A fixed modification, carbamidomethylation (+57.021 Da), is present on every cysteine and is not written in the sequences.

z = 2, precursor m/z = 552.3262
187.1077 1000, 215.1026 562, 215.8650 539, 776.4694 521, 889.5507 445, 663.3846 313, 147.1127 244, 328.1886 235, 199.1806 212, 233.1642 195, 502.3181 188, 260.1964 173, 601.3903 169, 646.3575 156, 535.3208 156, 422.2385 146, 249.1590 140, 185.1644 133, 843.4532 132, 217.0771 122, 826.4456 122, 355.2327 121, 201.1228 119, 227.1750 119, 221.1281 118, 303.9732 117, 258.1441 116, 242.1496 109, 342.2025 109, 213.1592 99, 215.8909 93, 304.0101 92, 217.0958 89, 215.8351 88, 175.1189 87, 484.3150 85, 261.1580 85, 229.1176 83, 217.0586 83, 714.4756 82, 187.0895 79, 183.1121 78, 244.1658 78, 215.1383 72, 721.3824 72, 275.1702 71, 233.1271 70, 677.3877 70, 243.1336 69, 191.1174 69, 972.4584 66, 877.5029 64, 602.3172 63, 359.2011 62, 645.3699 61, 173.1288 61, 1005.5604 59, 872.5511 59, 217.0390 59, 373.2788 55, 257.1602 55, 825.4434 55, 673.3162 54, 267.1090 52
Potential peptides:
#1 DVLLQLFQK, very high, 99%
Calculated mass: 1102.6386 Da | Mass error: -0.7 ppm | Bond coverage: 7 of 8 | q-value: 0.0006 | Species: Bos taurus | Precursor neutral mass: 1102.638 Da | Residues the ladder does not order: D1-V2
Matched peaks:
a2 187.1077
b2 215.1026
y6 776.4694
y7 889.5507
y5 663.3846
y1 147.1127
b3 328.1886
int. LL-CO 199.1806
int. LF-CO 233.1642
y5-NH3 646.3575
y4 535.3208
y3 422.2385
int. VL-CO 185.1644
int. LLQ 355.2327
int. LL 227.1750
y2-NH3 258.1441
int. LQ 242.1496
int. VL 213.1592
int. LF 261.1580
y2 275.1702
y2-H2O 257.1602

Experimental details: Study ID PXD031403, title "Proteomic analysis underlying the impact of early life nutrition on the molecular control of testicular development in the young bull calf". Sample origin: Bos taurus. Recorded for this sample: material: testes parenchyma. enzyme=trypsin. For these measurements the instrument was Q Exactive and fragmentation was done by HCD.